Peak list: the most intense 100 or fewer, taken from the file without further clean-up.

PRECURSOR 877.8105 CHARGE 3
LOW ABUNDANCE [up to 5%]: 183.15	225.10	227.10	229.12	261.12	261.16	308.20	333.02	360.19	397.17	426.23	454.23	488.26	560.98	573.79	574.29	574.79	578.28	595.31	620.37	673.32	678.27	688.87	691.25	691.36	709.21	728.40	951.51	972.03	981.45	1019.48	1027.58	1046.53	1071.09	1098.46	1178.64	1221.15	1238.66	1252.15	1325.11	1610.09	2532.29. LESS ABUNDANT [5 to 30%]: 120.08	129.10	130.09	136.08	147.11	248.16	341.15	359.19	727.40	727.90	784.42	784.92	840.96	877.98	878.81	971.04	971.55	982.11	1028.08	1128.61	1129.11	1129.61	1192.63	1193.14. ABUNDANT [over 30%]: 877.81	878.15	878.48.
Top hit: NNVRRQATTIIADNIIFLSDQTK
Reliability: probable, 90%
Not ruled out: none in contention
PTMs: none | Calculated mass: 2630.4140 Da | Backbone bonds with an ion: 9 of 22 | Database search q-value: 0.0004 | Residues the ladder does not order: N1-D13, I16-F17
Interpreted peaks:
- y1, 147.11
- y2, 248.16
- y5, 578.28
- y6, 691.36
- y8, 951.51
- y10, 1178.64
- b13^2, 727.40
- b14^2, 784.42
- b15^2, 840.96
- b17^2, 971.04
- b18^2, 1027.58
- b19^2, 1071.09
- b20^2, 1128.61
- b21^2, 1192.63
- y1-H2O, 129.10
- y1-NH3, 130.09
- y3-NH3, 359.19
- precursor^3, 877.81
- int. IF, 261.16
- imm F, 120.08
- y3-NH3 13C, 360.19
- b13^2 13C, 727.90
- b13^2 13C2, 728.40
- b14^2 13C, 784.92
- precursor^3 13C, 878.15
- precursor^3 13C2, 878.48
- precursor^3 13C3, 878.81
- b17^2 13C, 971.55
- b18^2 13C, 1028.08
- b20^2 13C, 1129.11
- b20^2 13C2, 1129.61

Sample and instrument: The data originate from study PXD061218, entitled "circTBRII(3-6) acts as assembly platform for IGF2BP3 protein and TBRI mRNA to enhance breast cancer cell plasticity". The sample was obtained from Homo sapiens. The sample: strain: MDA-MB-231; material: cell lysate; extract: RNA pull-down with biotinylated antisense probe, on-bead tryptic digest. The digestion used trypsin. The peptide ions were fragmented by HCD; the mass spectrometer was Orbitrap Exploris 480.